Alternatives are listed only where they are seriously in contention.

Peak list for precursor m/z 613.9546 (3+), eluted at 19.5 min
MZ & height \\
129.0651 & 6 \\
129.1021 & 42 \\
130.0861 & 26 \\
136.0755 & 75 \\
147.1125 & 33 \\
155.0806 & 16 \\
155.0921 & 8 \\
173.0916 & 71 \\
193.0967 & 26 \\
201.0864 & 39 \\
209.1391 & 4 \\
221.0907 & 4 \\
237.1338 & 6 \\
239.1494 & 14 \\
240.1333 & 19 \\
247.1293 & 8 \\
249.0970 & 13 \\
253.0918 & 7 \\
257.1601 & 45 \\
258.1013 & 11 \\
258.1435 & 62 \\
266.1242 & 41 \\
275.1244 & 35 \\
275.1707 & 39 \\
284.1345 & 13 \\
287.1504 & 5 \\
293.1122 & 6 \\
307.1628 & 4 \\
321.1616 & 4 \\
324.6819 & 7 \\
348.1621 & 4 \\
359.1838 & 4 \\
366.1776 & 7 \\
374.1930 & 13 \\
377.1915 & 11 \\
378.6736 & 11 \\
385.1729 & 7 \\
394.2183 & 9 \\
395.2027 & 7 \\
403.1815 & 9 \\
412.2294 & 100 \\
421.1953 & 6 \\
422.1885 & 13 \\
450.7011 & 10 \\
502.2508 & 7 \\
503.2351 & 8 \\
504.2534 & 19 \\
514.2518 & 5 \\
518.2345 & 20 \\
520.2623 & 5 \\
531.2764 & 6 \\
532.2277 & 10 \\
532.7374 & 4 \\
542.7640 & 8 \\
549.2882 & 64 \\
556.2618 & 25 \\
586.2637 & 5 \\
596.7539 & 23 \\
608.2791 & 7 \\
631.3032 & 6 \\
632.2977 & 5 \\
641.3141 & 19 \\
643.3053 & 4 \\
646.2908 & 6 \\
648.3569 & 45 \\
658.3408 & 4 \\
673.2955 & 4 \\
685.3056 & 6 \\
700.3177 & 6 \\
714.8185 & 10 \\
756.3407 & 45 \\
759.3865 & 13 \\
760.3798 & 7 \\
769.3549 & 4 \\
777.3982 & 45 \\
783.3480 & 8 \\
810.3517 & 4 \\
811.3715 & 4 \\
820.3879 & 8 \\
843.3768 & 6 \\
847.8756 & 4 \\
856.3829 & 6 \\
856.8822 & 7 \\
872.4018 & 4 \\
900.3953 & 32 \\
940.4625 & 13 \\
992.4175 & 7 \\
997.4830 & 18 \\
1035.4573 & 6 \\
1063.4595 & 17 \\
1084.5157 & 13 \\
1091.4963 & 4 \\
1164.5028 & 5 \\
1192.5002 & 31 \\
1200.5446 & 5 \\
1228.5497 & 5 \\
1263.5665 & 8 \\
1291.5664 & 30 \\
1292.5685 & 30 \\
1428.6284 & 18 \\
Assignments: 147.1125 y1 +K, 275.1707 y2 +Q, 412.2294 y3 +H, 549.2882 y4 +H, 648.3569 y5 +V, 324.6819 y5(2+), 777.3982 y6 +E, 940.4625 y7 +Y, 997.4830 y8 +G, 1084.5157 y9 +S, 542.7640 y9(2+), 820.3879 y13(2+), 201.0864 b2 +AE, 504.2534 b4 +FR, 641.3141 b5 +H, 321.1616 b5(2+), 756.3407 b6 +D, 378.6736 b6(2+), 843.3768 b7 +S, 422.1885 b7(2+), 900.3953 b8 +G, 450.7011 b8(2+), 1063.4595 b9 +Y, 532.2277 b9(2+), 1192.5002 b10 +E, 596.7539 b10(2+), 1291.5664 b11 +V, 646.2908 b11(2+), 1428.6284 b12 +H, 714.8185 b12(2+), 783.3480 b13(2+) +H, 129.1021 y1-H2O, 130.0861 y1-NH3, 257.1601 y2-H2O, 258.1435 y2-NH3, 394.2183 y3-H2O, 395.2027 y3-NH3, 531.2764 y4-H2O, 759.3865 y6-H2O, 760.3798 y6-NH3, 173.0916 a2, 872.4018 a8, 1035.4573 a9, 1164.5028 a10, 1263.5665 a11, 608.2791 precursor-NH3(3+), 193.0967 internal GY-CO, 209.1391 internal VH-CO, 221.0907 internal GY, 237.1338 internal VH, 247.1293 internal HH-CO, 253.0918 internal HD, 266.1242 internal HQ, 275.1244 internal HH, 293.1122 internal YE, 366.1776 internal EVH, 374.1930 internal VHH, 403.1815 internal HHQ, 502.2508 internal VHHQ, 503.2351 internal EVHH, 556.2618 internal FRHD, 136.0755 Y immonium, 1292.5685 b11 isotope
Proposed peptide: AEFRHDSGYEVHHQK
Chance of being right: 99%
Mods: none
Theoretical neutral mass: 1838.8448 Da
Protein: Amyloid-beta precursor protein (APP, P05067)
Location: 673-687
Termini: one end was not made by the enzyme

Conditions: The origin of the sample is Homo sapiens. Enzymatic digestion was performed using trypsin. MS instrument: Q Exactive | fragmentation: HCD.